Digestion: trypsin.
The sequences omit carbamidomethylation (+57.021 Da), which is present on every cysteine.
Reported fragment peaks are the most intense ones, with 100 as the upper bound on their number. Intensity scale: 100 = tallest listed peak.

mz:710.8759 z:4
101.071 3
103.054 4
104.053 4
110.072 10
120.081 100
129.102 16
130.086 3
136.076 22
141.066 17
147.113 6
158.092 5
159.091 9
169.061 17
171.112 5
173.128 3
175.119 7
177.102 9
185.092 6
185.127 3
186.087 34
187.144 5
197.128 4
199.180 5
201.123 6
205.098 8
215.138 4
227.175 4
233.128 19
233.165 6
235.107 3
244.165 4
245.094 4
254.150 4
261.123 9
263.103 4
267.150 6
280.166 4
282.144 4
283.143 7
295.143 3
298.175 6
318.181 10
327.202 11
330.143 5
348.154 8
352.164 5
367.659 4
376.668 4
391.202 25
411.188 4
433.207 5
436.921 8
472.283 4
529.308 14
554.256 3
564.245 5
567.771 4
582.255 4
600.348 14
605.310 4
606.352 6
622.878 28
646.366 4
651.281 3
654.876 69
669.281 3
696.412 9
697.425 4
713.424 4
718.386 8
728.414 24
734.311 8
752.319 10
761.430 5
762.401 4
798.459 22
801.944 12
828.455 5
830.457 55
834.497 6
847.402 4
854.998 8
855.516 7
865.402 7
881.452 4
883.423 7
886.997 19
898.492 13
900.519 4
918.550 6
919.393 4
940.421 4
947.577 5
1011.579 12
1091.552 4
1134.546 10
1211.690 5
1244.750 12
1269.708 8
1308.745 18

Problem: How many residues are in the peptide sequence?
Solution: 25 amino acid residues.

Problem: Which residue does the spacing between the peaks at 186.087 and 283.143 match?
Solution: The spacing of 97.056 matches proline (P), whose residue mass is 97.053.

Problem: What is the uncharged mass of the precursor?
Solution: 2839.474 Da, where the mass equals 4 times (m/z − 1.00728).

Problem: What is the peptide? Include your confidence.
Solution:
1) ANPYSSFSTLLGFFPSIIHRITPM[Oxidation]K: 99%

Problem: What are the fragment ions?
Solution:
mz,ion
104.05,M immonium
110.07,H immonium
120.08,F immonium
129.10,y1-H2O
130.09,y1-NH3
136.08,Y immonium
147.11,y1
158.09,a2
169.06,b2-NH3
171.11,int(LG)
173.13,int(SI-CO)
177.10,int(GF-CO)
185.09,int(PS)
186.09,b2
187.14,int(TL-CO)
197.13,int(TL-H2O)
199.18,int(LL-CO)
201.12,int(SI)
205.10,int(GF)
215.14,int(TL)
227.18,int(LL)
233.13,int(PY-CO)
235.11,int(SF)
245.09,int(PM[Oxidation])
261.12,int(PY)
267.15,int(FF-CO)
280.17,int(PSI-H2O)
283.14,b3
295.14,int(FF)
298.18,int(PSI)
318.18,int(LGF)
327.20,y3-CH4SO
330.14,int(PYS-H2O)
348.15,int(PYS)
352.16,int(GFF)
391.20,y3
436.92,y11(3+)
582.26,int(PYSSF)
606.35,y10(2+)
622.88,y11-CH4SO(2+)
646.37,y11-NH3(2+)
654.88,y11(2+)
696.41,y12-CH4SO(2+)
728.41,y12(2+)
761.43,y6
798.46,y14-CH4SO(2+)
801.94,y13(2+)
830.46,y14(2+)
834.50,y7-CH4SO
855.00,y15-CH4SO(2+)
887.00,y15(2+)
898.49,y7
947.58,y8-CH4SO
1011.58,y8
1211.69,y10
1244.75,y11-CH4SO
1308.75,y11

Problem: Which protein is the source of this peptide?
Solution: NADH-ubiquinone oxidoreductase chain 5 (Mtnd5, P03921), residues 516 to 540 (shared; other genes: 4).